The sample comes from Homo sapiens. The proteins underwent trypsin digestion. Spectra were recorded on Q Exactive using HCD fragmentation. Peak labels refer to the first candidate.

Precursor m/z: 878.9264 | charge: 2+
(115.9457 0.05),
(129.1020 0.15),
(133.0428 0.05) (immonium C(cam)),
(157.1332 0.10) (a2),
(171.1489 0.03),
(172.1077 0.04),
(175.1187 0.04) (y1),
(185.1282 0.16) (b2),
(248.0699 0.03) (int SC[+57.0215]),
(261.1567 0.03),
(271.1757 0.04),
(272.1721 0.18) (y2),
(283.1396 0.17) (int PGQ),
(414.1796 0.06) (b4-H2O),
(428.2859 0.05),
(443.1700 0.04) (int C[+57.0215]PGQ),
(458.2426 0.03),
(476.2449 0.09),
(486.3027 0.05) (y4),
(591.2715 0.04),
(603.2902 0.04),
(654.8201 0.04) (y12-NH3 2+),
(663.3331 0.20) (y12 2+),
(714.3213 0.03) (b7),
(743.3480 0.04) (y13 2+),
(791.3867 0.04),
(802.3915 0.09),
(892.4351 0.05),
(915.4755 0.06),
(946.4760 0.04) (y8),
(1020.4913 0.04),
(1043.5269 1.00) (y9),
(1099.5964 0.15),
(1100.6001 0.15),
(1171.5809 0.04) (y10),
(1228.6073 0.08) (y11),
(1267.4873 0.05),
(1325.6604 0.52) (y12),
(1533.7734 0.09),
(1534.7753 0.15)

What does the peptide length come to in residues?
16 residues in total.

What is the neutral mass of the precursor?
Evaluating 2 × (m/z − 1.00728) gives 1755.838 Da.

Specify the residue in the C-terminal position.
Arginine [R].

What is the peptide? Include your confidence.
ALSC[+57.0215]PGQPSNC[+57.0215]VTIPR
Assignment confidence: very strong, 99%

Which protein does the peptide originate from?
Mothers against decapentaplegic homolog 1 (SMAD1, Q15797), residues 54 to 69.

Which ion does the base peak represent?
m/z 1043.5269: y9, the last 9 residues (PSNCVTIPR), charge 1+.